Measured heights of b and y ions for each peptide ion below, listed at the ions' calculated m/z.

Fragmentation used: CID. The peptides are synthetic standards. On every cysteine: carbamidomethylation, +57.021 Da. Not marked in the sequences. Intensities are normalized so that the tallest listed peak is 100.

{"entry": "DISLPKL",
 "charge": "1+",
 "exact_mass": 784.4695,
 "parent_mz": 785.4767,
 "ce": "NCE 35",
 "mass_to_charge": [260.197, 316.150, 357.250, 470.334, 526.287, 557.366, 654.382, 670.450],
 "intensity": [4, 3, 100, 7, 2, 16, 10, 24],
 "ion": ["y2", "b3", "y3", "y4", "b5", "y5", "b6", "y6"]}

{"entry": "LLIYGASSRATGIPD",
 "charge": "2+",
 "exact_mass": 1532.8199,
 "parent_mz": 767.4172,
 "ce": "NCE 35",
 "mass_to_charge": [231.098, 344.182, 401.203, 502.251, 573.288, 595.830, 631.381, 652.372, 654.333, 700.898, 710.875, 718.413, 729.389, 816.421, 903.453, 961.547, 1031.512, 1032.584, 1133.631, 1190.653, 1194.575, 1303.737],
 "intensity": [22, 2, 1, 1, 3, 8, 1, 18, 3, 9, 2, 1, 1, 2, 2, 3, 2, 4, 11, 9, 1, 100],
 "ion": ["y2", "y3", "y4", "y5", "y6", "b12++", "b6", "b13++", "y13++", "b14++", "y14++", "b7", "y7", "y8", "y9", "b9", "y11", "b10", "b11", "b12", "y12", "b13"]}

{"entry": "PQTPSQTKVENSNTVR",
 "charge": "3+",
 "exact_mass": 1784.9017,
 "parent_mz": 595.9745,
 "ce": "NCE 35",
 "mass_to_charge": [226.119, 327.166, 459.736, 484.264, 489.278, 511.251, 523.783, 548.785, 574.307, 576.310, 638.336, 639.310, 681.852, 690.353, 730.379, 740.357, 780.902, 819.396, 844.932, 868.452, 918.464],
 "intensity": [12, 10, 1, 2, 2, 1, 3, 3, 6, 4, 1, 2, 5, 8, 73, 1, 100, 9, 7, 2, 6],
 "ion": ["b2", "b3", "y8++", "b9++", "y4", "b5", "y9++", "b10++", "y10++", "y5", "y11++", "b6", "y12++", "y6", "y13++", "b7", "y14++", "y7", "y15++", "b8", "y8"]}

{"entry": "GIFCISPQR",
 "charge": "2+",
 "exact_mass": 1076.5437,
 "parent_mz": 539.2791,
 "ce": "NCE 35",
 "mass_to_charge": [171.113, 175.119, 303.178, 318.181, 380.692, 400.230, 454.226, 478.212, 487.262, 510.768, 591.296, 600.346, 678.328, 760.377, 775.381, 903.439, 907.445],
 "intensity": [1, 2, 2, 6, 3, 40, 100, 11, 78, 1, 38, 26, 26, 23, 1, 5, 10],
 "ion": ["b2", "y1", "y2", "b3", "y6++", "y3", "y7++", "b4", "y4", "y8++", "b5", "y5", "b6", "y6", "b7", "b8", "y7"]}

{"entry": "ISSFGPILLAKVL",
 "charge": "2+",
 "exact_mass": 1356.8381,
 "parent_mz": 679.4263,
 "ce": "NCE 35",
 "mass_to_charge": [201.123, 231.170, 288.155, 359.265, 385.281, 430.302, 433.807, 435.224, 462.318, 492.245, 535.852, 543.386, 564.345, 579.368, 589.298, 613.879, 622.884, 656.471, 702.382, 769.555, 815.466, 866.607, 923.629, 928.550, 999.587, 1070.697, 1127.682, 1157.729, 1226.751, 1244.761],
 "intensity": [1, 4, 3, 10, 1, 13, 5, 3, 2, 3, 3, 21, 12, 10, 18, 100, 31, 38, 11, 2, 9, 16, 15, 8, 14, 6, 14, 9, 5, 3],
 "ion": ["b2", "y2", "b3", "y3", "y7++", "y4", "y8++", "b4", "y9++", "b5", "y10++", "y5", "b11++", "y11++", "b6", "b12++", "y12++", "y6", "b7", "y7", "b8", "y8", "y9", "b9", "b10", "y10", "b11", "y11", "b12", "y12"]}

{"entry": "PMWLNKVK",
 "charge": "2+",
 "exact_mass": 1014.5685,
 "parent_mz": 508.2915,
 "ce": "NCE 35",
 "mass_to_charge": [147.113, 229.101, 246.181, 374.276, 394.245, 415.180, 435.239, 459.765, 488.319, 528.264, 601.403, 642.307, 770.402, 787.482, 869.470, 918.523],
 "intensity": [1, 22, 6, 2, 7, 13, 4, 11, 15, 6, 23, 4, 14, 100, 24, 11],
 "ion": ["y1", "b2", "y2", "y3", "y6++", "b3", "b7++", "y7++", "y4", "b4", "y5", "b5", "b6", "y6", "b7", "y7"]}

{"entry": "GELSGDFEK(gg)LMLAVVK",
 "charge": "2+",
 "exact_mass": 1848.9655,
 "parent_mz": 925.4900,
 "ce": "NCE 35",
 "mass_to_charge": [300.155, 345.250, 387.187, 416.287, 444.209, 508.320, 529.371, 539.246, 559.236, 572.842, 595.788, 646.376, 660.411, 661.308, 703.889, 706.304, 717.850, 732.400, 753.369, 773.495, 775.916, 802.903, 832.458, 835.347, 852.437, 896.979, 1015.633, 1077.485, 1144.676, 1190.569, 1291.744, 1321.609, 1406.771, 1434.693, 1463.793, 1505.730, 1550.825, 1604.799, 1663.909, 1703.867],
 "intensity": [7, 31, 13, 58, 3, 5, 53, 2, 15, 4, 3, 14, 80, 32, 16, 18, 6, 50, 27, 82, 100, 19, 72, 21, 12, 44, 63, 33, 58, 31, 74, 38, 30, 51, 37, 42, 25, 38, 4, 13],
 "ion": ["b3", "y3", "b4", "y4", "b5", "y8++", "y5", "b9++", "b6", "y9++", "b10++", "y10++", "y6", "b11++", "y11++", "b7", "b12++", "y12++", "b13++", "y7", "y13++", "b14++", "y14++", "b8", "b15++", "y15++", "y8", "b9", "y9", "b10", "y10", "b11", "y11", "b12", "y12", "b13", "y13", "b14", "y14", "b15"]}

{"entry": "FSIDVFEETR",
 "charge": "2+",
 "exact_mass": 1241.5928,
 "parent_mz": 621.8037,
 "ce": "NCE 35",
 "mass_to_charge": [235.108, 276.167, 348.192, 405.209, 463.219, 504.753, 534.252, 548.269, 562.287, 681.320, 709.356, 780.389, 838.398, 895.416, 967.441, 1008.500, 1068.488, 1095.532],
 "intensity": [9, 8, 2, 11, 16, 16, 34, 1, 23, 100, 5, 25, 3, 51, 3, 31, 1, 6],
 "ion": ["b2", "y2", "b3", "y3", "b4", "y8++", "y4", "y9++", "b5", "y5", "b6", "y6", "b7", "y7", "b8", "y8", "b9", "y9"]}